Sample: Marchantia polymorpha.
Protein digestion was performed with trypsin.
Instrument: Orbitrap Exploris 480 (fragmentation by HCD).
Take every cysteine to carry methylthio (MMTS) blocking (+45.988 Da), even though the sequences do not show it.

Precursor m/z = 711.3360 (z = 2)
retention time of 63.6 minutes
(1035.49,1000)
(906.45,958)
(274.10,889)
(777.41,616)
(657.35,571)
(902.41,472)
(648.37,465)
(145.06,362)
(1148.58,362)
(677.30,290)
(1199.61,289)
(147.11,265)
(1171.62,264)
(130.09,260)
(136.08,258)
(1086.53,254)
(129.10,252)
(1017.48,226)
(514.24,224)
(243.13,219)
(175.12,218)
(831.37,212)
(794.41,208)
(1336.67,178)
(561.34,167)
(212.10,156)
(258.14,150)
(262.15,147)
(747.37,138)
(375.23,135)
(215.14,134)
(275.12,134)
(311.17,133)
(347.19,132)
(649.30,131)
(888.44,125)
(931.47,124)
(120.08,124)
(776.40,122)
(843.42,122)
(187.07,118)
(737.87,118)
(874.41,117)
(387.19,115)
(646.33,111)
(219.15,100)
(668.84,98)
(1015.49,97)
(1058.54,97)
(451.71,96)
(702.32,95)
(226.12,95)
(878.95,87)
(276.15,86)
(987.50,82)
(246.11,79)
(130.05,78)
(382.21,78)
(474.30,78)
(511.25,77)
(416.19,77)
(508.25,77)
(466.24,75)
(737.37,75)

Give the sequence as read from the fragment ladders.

The neutral mass of the precursor (m/z 711.3360, 2+) is 1420.657 Da.

From the C-terminus, the y series, with water plus one proton (19.018) as its origin:
y1 175.12: +156.10 = R
y2 262.15: +87.03 = S
y3 375.23: +113.08 = L/I
y4 474.30: +99.07 = V
y5 561.34: +87.04 = S
y6 648.37: +87.03 = S
y7 777.41: +129.04 = E
y8 906.45: +129.04 = E
y9 1035.49: +129.04 = E
y10 1148.58: +113.09 = L/I
Last y ion to MH+: 273.08 = a gap, not read here

b ladder from the N-terminus, baseline proton = 1.007:
b2 145.06: +144.05 = tentatively G + S, order unknown
b3 274.10: +129.04 = E
b4 387.19: +113.09 = L/I

From these steps alone: [144.05]ELEEESSVLSR. L is written for L/I.

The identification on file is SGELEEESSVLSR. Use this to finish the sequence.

Gap 144.05 -> SG (144.053)
Peptide mass: 1420.668 Da (calculated).

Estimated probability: 90%
Interpreted peaks: 175.12 [y1], 262.15 [y2], 375.23 [y3], 474.30 [y4], 561.34 [y5], 648.37 [y6], 777.41 [y7], 906.45 [y8], 1035.49 [y9], 1148.58 [y10], 145.06 [b2], 274.10 [b3], 387.19 [b4], 888.44 [y8-H2O], 1017.48 [y9-H2O], 246.11 [a3], 187.07 [int GE], 215.14 [int EL-CO], 243.13 [int EL]
Probable second peptide in the scan: RDQNYPGAIAIHHPNVAEK (3+), giving 147.11 [y1], 276.15 [y2], 347.19 [y3], 514.24 [b4], 657.35 [y6], 677.30 [b5], 794.41 [y7], 831.37 [b7], 902.41 [b8], 931.47 [y8], 1015.49 [b9], 1086.53 [b10], 1199.61 [b11], 1336.67 [b12]